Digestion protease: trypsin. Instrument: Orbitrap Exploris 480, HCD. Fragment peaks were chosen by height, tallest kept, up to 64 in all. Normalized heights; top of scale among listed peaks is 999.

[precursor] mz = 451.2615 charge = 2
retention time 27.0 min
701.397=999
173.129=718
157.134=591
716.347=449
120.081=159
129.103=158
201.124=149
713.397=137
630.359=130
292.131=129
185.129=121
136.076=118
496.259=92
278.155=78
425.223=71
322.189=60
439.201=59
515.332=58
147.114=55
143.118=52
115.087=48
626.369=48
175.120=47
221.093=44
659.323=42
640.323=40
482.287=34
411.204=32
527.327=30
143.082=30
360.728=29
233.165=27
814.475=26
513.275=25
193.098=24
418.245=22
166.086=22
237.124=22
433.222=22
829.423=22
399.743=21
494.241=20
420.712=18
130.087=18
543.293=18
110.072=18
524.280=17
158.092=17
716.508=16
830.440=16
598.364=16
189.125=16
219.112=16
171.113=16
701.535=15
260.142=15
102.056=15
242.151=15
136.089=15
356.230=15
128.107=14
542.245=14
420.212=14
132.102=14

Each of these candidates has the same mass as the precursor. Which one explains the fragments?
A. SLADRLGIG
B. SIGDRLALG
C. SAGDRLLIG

A: SLADRLGIG. How many b and y ions does each candidate match? 8 for A, 5 for B and 3 for C.

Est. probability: 0.99
Identified fragments: [(189.13, "y2"), (515.33, "y5"), (630.36, "y6"), (701.40, "y7"), (814.48, "y8"), (201.12, "b2"), (543.29, "b5"), (713.40, "b7"), (171.11, "y2-H2O"), (173.13, "a2"), (157.13, "internal LA-CO"), (185.13, "internal LA")]